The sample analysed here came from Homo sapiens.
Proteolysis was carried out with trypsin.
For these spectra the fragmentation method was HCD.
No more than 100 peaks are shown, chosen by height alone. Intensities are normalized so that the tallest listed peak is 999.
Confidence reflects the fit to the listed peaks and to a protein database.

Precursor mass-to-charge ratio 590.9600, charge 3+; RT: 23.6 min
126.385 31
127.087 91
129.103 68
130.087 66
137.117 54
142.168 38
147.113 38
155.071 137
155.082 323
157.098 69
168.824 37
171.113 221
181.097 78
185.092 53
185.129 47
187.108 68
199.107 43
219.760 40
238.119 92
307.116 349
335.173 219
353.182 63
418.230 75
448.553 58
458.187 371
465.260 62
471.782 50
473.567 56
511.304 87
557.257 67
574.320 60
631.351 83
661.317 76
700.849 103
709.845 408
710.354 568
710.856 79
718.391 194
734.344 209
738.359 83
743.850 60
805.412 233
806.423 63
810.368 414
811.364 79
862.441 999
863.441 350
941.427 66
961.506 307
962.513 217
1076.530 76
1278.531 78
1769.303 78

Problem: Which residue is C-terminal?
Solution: K, that is, lysine.

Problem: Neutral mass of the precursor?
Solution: Computed: 1769.858 Da. Method: (m/z − 1.00728) × 3.

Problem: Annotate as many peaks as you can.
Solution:
- 147.113: y1 +K
- 418.230: y4 +SPS
- 574.320: y5 +R
- 631.351: y6 +G
- 718.391: y7 +S
- 805.412: y8 +S
- 862.441: y9 +G
- 961.506: y10 +V
- 1076.530: y11 +N(deam)
- 661.317: y14++ +SGT
- 709.845: y15++ +P
- 155.082: b2 +PG
- 353.182: b4 +PT
- 810.368: b9
- 129.103: y1-H2O
- 130.087: y1-NH3
- 157.098: y3-H2O++
- 700.849: y15-H2O++
- 335.173: b4-H2O
- 127.087: a2
- 171.113: internal PT-CO
- 181.097: internal PT-H2O
- 185.092: internal PS
- 199.107: internal PT
- 458.187: internal PSGTN(deam)
- 557.257: internal PSGTN(deam)V
- 863.441: y9 iso1
- 962.513: y10 iso1

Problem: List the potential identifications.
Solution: PGPTPSGTN(deam)VGSSGRSPSK
Probability: 99%

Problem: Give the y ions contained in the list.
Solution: y1, y4, y5, y6, y7, y8, y9, y10, y11, y14 and y15.